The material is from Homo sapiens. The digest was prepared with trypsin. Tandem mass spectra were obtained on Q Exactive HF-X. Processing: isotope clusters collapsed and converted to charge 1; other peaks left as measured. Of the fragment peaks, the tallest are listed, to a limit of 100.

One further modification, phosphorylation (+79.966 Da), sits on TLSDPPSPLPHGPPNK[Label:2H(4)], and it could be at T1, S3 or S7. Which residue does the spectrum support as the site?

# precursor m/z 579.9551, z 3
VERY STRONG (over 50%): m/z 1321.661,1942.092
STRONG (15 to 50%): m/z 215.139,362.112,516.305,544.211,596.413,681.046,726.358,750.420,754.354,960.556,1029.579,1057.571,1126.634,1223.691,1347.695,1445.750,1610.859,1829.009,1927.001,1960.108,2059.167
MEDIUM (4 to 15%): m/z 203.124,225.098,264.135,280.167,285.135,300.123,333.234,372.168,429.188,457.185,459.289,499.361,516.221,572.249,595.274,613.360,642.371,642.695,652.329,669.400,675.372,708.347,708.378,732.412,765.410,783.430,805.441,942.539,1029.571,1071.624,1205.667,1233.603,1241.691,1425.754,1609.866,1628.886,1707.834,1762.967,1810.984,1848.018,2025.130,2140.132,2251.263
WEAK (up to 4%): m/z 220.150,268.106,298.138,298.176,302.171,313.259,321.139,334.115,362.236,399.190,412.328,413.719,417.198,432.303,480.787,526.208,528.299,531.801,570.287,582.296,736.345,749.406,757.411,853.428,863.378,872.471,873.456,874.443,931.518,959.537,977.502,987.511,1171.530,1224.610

The signal assigned to b3 at 302.171, b4 at 417.198 and y12 at 1321.661 is compatible with S7 and not with S3. For b2 at 215.139, b4 at 417.198 and y12 at 1321.661, S7 gives a match and placement on T1 gives none. S7 is the site: TLSDPPS[Phospho]PLPHGPPNK[Label:2H(4)].

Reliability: 99%
Peaks accounted for:
y12 1321.66
y12-H3PO4 1223.69
y7 750.42
y10-H3PO4 1029.58
b2 215.14
y9 960.56
y11-H3PO4 1126.63
y5 516.31
int PPS[Phospho] 362.11
y4 459.29
y12-H2O++ 652.33
int PPS[Phospho]PL 572.25
y14-H3PO4 1425.75
b4-H2O 399.19
b10-H3PO4 987.51
y9++ 480.79
b4 417.20
y3 362.24
b3 302.17
y11 1224.61